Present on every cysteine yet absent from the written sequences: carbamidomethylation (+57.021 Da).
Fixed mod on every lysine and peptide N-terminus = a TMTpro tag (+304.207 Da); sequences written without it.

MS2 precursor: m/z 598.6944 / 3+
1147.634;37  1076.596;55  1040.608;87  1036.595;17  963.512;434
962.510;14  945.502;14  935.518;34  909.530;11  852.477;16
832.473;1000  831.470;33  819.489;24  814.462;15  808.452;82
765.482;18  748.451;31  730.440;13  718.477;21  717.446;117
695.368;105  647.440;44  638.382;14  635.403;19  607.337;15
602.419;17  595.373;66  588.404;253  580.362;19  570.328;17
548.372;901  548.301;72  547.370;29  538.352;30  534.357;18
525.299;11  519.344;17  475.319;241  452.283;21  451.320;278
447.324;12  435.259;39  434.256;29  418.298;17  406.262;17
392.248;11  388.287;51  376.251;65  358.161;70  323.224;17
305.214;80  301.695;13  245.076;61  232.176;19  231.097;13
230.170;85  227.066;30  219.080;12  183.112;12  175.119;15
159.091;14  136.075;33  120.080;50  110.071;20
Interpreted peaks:
m/z 227.066: internal ED-18
m/z 245.076: internal ED
m/z 305.214: intact tag
m/z 358.161: internal IED
m/z 376.251: b1
m/z 447.324: a2
m/z 451.320: y1
m/z 475.319: b2
m/z 548.372: y2
m/z 588.404: b3
m/z 647.440: y3
m/z 717.446: b4
m/z 718.477: y4
m/z 814.462: b5-18
m/z 832.473: b5
m/z 935.518: a6
m/z 945.502: b6-18
m/z 963.512: b6
m/z 1076.596: b7
m/z 1147.634: b8
Plausible peptides:
1. AVIEDMLAVPK [0.99]
Mods: only the fixed ones
Precursor mass error: -0.2 ppm
Intensity explained: 75%
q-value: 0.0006
Protein's organism: Mus musculus
Neutral mass: 1793.061 Da
Order not shown by the fragments: none

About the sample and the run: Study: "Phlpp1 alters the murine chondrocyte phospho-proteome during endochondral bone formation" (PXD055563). The sample was obtained from Mus musculus. The sample: material: chondrocytes; extract: total protein (unenriched); fraction: 10. Digestion: trypsin. Which instrument? Orbitrap Fusion Lumos.